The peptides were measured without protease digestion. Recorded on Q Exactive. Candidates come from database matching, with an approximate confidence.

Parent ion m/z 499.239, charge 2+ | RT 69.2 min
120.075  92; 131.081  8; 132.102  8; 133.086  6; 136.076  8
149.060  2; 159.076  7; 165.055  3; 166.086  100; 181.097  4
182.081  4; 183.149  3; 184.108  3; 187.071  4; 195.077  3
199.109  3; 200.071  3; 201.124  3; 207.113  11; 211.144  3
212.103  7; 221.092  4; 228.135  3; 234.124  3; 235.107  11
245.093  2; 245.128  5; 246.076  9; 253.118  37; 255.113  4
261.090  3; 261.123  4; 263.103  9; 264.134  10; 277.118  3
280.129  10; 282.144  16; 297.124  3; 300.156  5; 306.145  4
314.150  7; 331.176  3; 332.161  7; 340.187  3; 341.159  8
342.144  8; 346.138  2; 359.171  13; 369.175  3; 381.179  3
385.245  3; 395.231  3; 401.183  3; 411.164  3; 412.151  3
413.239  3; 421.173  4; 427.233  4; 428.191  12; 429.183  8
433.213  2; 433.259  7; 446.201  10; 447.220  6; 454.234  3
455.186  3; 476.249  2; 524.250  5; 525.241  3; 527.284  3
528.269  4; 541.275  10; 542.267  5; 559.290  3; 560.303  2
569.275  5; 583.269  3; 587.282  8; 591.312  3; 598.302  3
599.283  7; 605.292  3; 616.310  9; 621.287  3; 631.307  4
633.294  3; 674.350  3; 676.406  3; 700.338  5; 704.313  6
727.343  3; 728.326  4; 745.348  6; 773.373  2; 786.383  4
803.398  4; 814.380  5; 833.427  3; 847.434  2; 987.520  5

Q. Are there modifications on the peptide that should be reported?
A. No modification to report.

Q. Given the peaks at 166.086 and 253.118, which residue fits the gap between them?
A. The match is serine (S): gap 87.032, residue mass 87.032.

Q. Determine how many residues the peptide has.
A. It contains 9 residues.

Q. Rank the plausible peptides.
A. NPFSLGESF (99%)

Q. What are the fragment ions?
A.
- 159.076: int. GE-CO
- 166.086: y1
- 184.108: a2
- 187.071: int. GE
- 195.077: b2-NH3
- 201.124: int. SL
- 212.103: b2
- 235.107: y2-H2O
- 245.128: int. PF
- 253.118: y2
- 282.144: int. LGE-H2O
- 300.156: int. LGE
- 314.150: int. PFS-H2O
- 331.176: a3
- 332.161: int. PFS
- 341.159: b3-H2O
- 342.144: b3-NH3
- 359.171: b3
- 421.173: y4-H2O
- 428.191: b4-H2O
- 446.201: b4
- 541.275: b5-H2O
- 542.267: b5-NH3
- 559.290: b5
- 598.302: b6-H2O
- 599.283: b6-NH3
- 616.310: b6
- 621.287: y6-H2O
- 631.307: int. PFSLGE
- 727.343: b7-H2O
- 728.326: b7-NH3
- 745.348: b7
- 814.380: b8-H2O

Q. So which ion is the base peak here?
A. For m/z 166.086, the assignment is y1: the last residue (F), charge 1+.

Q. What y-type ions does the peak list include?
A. y1 and y2.

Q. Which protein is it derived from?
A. ADP-ribosylation factor GTPase-activating protein 2 (ARFGAP2, Q8N6H7), residues 361 to 369.